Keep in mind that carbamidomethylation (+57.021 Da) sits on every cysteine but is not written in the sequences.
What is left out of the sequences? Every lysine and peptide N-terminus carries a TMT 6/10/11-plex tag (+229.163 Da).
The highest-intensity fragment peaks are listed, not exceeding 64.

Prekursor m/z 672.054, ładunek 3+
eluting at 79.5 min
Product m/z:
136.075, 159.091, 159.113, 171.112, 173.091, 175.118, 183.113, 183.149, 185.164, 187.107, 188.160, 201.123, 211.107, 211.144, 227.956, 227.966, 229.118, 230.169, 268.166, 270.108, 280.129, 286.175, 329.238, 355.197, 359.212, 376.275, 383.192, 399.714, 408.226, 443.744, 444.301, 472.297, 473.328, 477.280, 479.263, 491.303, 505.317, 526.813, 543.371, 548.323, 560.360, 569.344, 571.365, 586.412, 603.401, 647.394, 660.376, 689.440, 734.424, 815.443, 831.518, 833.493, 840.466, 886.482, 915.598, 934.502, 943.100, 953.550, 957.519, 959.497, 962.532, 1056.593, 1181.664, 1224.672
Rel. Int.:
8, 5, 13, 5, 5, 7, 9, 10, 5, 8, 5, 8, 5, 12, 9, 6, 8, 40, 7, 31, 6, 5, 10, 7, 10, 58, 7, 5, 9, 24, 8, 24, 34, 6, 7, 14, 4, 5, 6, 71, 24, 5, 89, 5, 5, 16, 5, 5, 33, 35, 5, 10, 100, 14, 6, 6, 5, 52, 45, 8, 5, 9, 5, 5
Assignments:
b6: 840.466
b3: 571.365
y3: 548.323
y1: 376.275
b7: 953.550
tag ion: 230.169
y5: 734.424
internal PGD: 270.108
b2: 472.297
y4: 647.394
y2: 491.303
internal VS-CO: 159.113
b1: 359.212
y6: 833.493
internal DL-CO: 201.123
a2: 444.301
internal DL: 229.118
internal VS: 187.107
internal VSV-H2O: 268.166
internal PGDL: 383.192
a3: 543.371
y7: 962.532
b9: 1181.664
internal VSV: 286.175
Putative peptide: EIVPGDLVEVSVGDK (99%)
Mods: only the fixed ones
Monoisotopic mass: 2013.1400 Da
Matched intensity: 61%
Cleavages seen: 12 of 14
Source protein: Calcium-transporting ATPase sarcoplasmic/endoplasmic reticulum type (SERCA, P22700)
Species: Drosophila melanogaster

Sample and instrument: The material is from Drosophila melanogaster. Recorded for this sample: material: embryos; time: 18-24 h after egg laying; extract: anti-HA immunoprecipitation; mixed conditions: BRWD3-HA IP and Oregon-R control IP, 3 replicates each. Proteolytic enzyme: trypsin. Peptides were fragmented with HCD and the spectra were recorded on Orbitrap Fusion.